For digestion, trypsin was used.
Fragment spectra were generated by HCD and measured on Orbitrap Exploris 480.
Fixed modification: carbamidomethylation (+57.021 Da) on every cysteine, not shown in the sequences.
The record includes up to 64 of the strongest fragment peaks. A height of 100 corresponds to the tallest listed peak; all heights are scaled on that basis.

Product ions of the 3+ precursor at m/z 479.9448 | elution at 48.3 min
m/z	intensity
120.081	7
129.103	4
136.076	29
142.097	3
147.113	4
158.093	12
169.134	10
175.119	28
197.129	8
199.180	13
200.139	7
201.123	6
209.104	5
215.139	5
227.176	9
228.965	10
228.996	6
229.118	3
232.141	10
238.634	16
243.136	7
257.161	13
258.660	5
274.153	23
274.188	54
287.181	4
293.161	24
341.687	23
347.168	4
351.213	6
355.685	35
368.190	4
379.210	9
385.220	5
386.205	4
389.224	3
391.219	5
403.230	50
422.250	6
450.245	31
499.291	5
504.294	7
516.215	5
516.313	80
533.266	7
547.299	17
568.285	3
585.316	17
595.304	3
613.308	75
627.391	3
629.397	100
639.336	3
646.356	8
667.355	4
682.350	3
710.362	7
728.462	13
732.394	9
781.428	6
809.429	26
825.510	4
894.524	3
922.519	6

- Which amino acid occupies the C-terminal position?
  R (arginine).

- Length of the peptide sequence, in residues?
  13 residues.

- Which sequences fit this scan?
  GALHAYPVLLEVR (confident)

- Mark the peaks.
  y(1)+ (175.119), y(2)+ (274.188), y(3)+ (403.230), y(4)+ (516.313), y(4)++ (258.660), y(5)+ (629.397), y(6)+ (728.462), y(7)+ (825.510), b(4)+ (379.210), b(5)+ (450.245), b(6)+ (613.308), b(7)+ (710.362), b(7)++ (355.685), b(8)+ (809.429), b(9)+ (922.519), y(1)-NH3+ (158.093), y(2)-NH3+ (257.161), y(3)-H2O+ (385.220), y(3)-NH3+ (386.205), y(4)-NH3+ (499.291), b(6)-H2O+ (595.304), a(4)+ (351.213), a(5)+ (422.250), a(6)+ (585.316), a(9)+ (894.524), internal PV-CO (169.134), internal PV (197.129), internal LL-CO (199.180), internal EV-CO (201.123), internal HA (209.104), internal LL (227.176), internal EV (229.118), immonium Y (136.076)

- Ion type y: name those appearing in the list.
  y1, y2, y3, y4, y5, y6 and y7.

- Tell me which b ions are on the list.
  b4, b5, b6, b7, b8 and b9.

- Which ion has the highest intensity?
  The ion at m/z 629.397 is y(5)+, corresponding to the last 5 residues (LLEVR), charge 1+.